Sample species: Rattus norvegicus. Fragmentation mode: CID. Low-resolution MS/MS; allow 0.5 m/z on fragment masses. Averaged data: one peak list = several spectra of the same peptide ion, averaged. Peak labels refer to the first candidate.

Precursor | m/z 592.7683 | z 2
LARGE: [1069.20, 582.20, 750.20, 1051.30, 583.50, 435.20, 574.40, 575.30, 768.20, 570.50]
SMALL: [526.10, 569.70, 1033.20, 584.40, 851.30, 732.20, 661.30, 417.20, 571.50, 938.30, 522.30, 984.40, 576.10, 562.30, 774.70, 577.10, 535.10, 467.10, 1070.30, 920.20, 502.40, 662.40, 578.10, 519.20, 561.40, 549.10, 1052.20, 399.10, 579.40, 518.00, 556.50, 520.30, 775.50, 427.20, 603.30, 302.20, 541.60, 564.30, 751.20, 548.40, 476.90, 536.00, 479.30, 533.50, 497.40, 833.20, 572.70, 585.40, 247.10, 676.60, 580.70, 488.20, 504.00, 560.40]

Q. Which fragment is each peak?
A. 1069.20 -> b(9)+, 582.20 -> y(5)+, 750.20 -> b(6)+, 1051.30 -> b(9)-H2O+, 583.50 -> precursor-H2O++, 435.20 -> y(4)+, 768.20 -> y(6)+, 851.30 -> b(7)+, 732.20 -> b(6)-H2O+, 417.20 -> b(4)+, 938.30 -> b(8)+, 984.40 -> y(8)+, 1070.30 -> b(9)+ isotope, 920.20 -> b(8)-H2O+, 1052.20 -> b(9)-H2O+ isotope, 399.10 -> b(4)-H2O+, 603.30 -> b(5)+, 564.30 -> y(5)-H2O+, 751.20 -> b(6)+ isotope, 833.20 -> b(7)-H2O+, 247.10 -> y(2)+

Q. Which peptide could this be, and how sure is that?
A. {"SISEWFTSMP": "99%"}

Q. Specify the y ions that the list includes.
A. y2, y4, y5, y6 and y8.

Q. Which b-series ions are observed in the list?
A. b4, b5, b6, b7, b8 and b9.

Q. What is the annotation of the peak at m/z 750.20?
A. At m/z 750.20: b(6)+, corresponding to the first 6 residues (SISEWF), charge 1+.